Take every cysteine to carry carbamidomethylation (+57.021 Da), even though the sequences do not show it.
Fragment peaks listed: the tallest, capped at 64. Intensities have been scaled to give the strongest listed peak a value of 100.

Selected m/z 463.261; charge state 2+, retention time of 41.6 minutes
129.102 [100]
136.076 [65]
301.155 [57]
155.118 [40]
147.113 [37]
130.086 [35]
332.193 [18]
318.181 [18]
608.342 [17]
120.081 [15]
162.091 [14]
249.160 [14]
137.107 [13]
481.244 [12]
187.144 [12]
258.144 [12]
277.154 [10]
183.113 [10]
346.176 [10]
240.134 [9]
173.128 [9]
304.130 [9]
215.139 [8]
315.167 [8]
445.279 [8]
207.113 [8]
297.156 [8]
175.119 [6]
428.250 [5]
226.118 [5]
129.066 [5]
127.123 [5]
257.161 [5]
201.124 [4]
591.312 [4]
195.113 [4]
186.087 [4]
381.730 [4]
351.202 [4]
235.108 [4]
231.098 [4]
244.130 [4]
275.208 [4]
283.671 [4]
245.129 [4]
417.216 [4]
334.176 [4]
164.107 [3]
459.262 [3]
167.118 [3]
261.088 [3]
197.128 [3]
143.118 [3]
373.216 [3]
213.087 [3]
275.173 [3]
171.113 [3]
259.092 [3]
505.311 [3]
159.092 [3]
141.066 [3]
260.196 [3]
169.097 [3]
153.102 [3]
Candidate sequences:
  (+26.02)-YKYLGQK	0.85
  other	0.15
PTMs: an acetaldehyde adduct on the N-terminus | Theoretical neutral mass: 924.5069 Da | Matched intensity: 64% | Protein match: Outer membrane hemin-binding protein A (TDE_2056, Q73L10) | Organism: Treponema denticola | Observed mass: 924.507 Da | Order taken from the database: Y1-K2
Ion assignments: 129.102 y1-18 | 130.086 y1-17 | 136.076 imm. Y | 143.118 internal LG-28 | 147.113 y1 | 162.091 a1 | 171.113 internal LG | 186.087 internal GQ | 249.160 internal YL-28 | 257.161 y2-18 | 258.144 y2-17 | 275.173 y2 | 277.154 internal YL | 301.155 b2-17 | 315.167 y3-17 | 318.181 b2 | 332.193 y3 | 334.176 internal YLG | 428.250 y4-17 | 445.279 y4 | 481.244 b3 | 591.312 y5-17 | 608.342 y5

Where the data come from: Taxon: Treponema denticola ATCC 35405. The digesting enzyme was trypsin. Data were collected on Q Exactive.